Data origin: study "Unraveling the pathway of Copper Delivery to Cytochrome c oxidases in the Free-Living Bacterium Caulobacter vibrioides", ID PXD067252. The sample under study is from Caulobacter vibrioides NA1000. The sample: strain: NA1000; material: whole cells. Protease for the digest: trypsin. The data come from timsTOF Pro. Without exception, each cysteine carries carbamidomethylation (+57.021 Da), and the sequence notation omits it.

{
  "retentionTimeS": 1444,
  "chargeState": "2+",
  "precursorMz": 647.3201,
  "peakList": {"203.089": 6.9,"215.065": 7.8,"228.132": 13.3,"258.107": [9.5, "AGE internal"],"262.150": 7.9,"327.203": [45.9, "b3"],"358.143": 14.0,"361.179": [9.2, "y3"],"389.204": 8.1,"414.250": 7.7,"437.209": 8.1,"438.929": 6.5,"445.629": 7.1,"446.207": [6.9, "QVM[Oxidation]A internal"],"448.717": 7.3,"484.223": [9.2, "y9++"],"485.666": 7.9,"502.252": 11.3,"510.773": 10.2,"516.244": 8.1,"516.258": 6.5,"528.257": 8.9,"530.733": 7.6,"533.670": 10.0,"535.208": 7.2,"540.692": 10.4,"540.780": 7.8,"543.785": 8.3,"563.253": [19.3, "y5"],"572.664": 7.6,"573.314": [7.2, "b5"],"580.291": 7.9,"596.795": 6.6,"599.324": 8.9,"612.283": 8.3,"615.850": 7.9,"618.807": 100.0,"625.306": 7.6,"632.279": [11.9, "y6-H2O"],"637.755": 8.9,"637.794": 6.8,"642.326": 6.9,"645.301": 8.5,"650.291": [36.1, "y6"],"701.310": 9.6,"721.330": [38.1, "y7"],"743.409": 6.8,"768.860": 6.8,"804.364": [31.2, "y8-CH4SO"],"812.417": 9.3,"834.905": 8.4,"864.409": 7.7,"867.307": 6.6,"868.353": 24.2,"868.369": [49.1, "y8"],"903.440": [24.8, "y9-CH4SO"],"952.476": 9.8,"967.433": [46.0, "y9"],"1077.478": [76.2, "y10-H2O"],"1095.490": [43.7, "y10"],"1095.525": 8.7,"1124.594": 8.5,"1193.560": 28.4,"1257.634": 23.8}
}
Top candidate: VVQVM[Oxidation]ASMAGER
Estimated probability: 99%
Modified residues: oxidation on M5 | Error: +3.1 ppm | Source protein: Zn-dependent protease TldD (CCNA_03522, A0A0H3CDI5) | Position in protein: 152-163